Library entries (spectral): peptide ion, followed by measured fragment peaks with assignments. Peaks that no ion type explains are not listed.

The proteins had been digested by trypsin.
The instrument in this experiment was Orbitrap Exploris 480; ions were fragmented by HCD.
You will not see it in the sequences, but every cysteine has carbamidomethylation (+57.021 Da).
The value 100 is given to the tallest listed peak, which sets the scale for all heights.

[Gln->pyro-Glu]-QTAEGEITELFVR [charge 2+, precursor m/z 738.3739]
<pre>
764.429   100.0 y6
877.519   82.2 y7
1063.577   59.8 y9
175.119   46.5 y1
102.055   41.0 immonium E
729.378   39.8 precursor-18(2+)
421.257   29.5 y3
413.167   29.5 b4
120.081   24.6 immonium F
599.224   23.5 b6
663.388   22.2 y5
</pre>
Assignment confidence: 0.99

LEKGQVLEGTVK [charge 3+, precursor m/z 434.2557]
<pre>
129.102   100.0 y1-18
533.292   52.0 y5
147.113   47.5 y1
646.378   35.6 y6
655.377   30.8 b6
130.086   24.2 y1-17
556.309   23.8 b5
404.250   22.9 y4
930.518   16.6 y9
102.055   15.6 immonium E
594.338   15.4 y11(2+)
585.335   14.4 y11-18(2+)
515.281   14.3 y5-18
529.813   14.3 y10(2+)
246.178   12.2 y2
</pre>
Assignment confidence: 0.99

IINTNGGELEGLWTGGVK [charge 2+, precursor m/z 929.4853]
<pre>
1302.667   100.0 y13
817.455   96.1 y8
199.180   93.6 a2
1416.714   75.9 y14
129.102   70.5 y1-18
946.501   70.4 y9
1059.579   69.2 y10
227.175   56.3 b2
647.351   51.3 y6
461.272   46.1 y5
1245.648   44.8 y12
147.113   41.9 y1
216.097   39.4 int(TGG)
1631.808   38.6 y16
596.304   38.3 b6-17
1517.759   38.3 y15
341.218   34.2 b3
920.477   32.0 precursor-18(2+)
360.225   31.2 y4
</pre>
Assignment confidence: 0.99

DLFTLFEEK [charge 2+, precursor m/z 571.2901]
<pre>
201.122   100.0 a2
120.080   52.4 immonium F
913.463   43.7 y7
766.393   39.6 y6
229.117   27.1 b2
129.102   19.1 y1-18
665.347   18.4 y5
552.264   17.2 y4
147.112   13.0 y1
276.154   11.3 y2
258.143   8.3 y2-18
215.138   8.2 int(TL)
221.127   6.9 int(FT-28)
249.123   6.9 int(FT)
895.447   6.5 y7-18
405.194   6.4 y3
102.054   6.2 immonium E
130.086   5.1 y1-17
</pre>
Assignment confidence: 0.99